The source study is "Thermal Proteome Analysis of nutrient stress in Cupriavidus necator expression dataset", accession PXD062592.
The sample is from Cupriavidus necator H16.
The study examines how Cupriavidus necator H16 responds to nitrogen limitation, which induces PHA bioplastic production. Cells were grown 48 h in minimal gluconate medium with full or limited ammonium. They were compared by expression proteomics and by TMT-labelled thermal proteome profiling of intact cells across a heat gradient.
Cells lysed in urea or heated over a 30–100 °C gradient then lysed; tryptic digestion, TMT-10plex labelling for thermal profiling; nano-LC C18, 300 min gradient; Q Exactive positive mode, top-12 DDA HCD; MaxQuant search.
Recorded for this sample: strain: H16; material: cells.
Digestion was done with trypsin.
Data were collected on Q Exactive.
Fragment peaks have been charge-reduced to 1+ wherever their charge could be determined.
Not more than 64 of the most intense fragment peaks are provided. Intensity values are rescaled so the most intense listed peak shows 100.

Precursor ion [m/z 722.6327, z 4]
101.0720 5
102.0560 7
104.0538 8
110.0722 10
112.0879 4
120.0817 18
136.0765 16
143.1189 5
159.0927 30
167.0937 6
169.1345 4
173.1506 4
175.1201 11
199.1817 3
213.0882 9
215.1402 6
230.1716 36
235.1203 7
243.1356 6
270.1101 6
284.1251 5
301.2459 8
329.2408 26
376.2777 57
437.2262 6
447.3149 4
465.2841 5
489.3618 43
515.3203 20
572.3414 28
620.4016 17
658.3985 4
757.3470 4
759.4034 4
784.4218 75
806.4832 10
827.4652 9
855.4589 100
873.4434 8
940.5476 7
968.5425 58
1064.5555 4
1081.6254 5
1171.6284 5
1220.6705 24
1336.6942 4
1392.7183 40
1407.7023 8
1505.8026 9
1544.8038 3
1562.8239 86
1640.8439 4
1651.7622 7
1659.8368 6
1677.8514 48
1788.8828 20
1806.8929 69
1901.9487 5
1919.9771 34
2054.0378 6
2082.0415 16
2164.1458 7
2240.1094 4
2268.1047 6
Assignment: (+229.16)-VWGPDALIEDGIGDREEWMLK(+229.16) [0.99]
Modified residues: a TMT 6/10/11-plex tag on the N-terminus and a TMT 6/10/11-plex tag on K21; Theoretical neutral mass: 2886.4992 Da; Organism: Cupriavidus necator; Neutral mass: 2886.502 Da; Order not fixed by the main ion series: P4-D5, G13-D14, R15-E17
Ion assignments: 102.06 -> immonium E | 104.05 -> immonium M | 112.09 -> immonium R-NH3 | 159.09 -> immonium W | 213.09 -> PD internal | 215.14 -> IE-CO internal | 230.17 -> cleaved tag | 243.14 -> IE internal | 270.11 -> GPD internal | 284.13 -> PDA internal | 301.25 -> a1 | 329.24 -> b1 | 376.28 -> y1 | 489.36 -> y2 | 515.32 -> b2 | 572.34 -> b3 | 620.40 -> y3 | 784.42 -> b5 | 806.48 -> y4 | 827.47 -> a6 | 855.46 -> b6 | 940.55 -> a7 | 968.54 -> b7 | 1081.63 -> b8 | 1220.67 -> y7 | 1392.72 -> y9 | 1505.80 -> y10 | 1544.80 -> y11-H2O | 1562.82 -> y11 | 1659.84 -> y12-H2O | 1677.85 -> y12 | 1788.88 -> y13-H2O | 1806.89 -> y13 | 1919.98 -> y14 | 2054.04 -> a17 | 2082.04 -> b17 | 2268.10 -> b18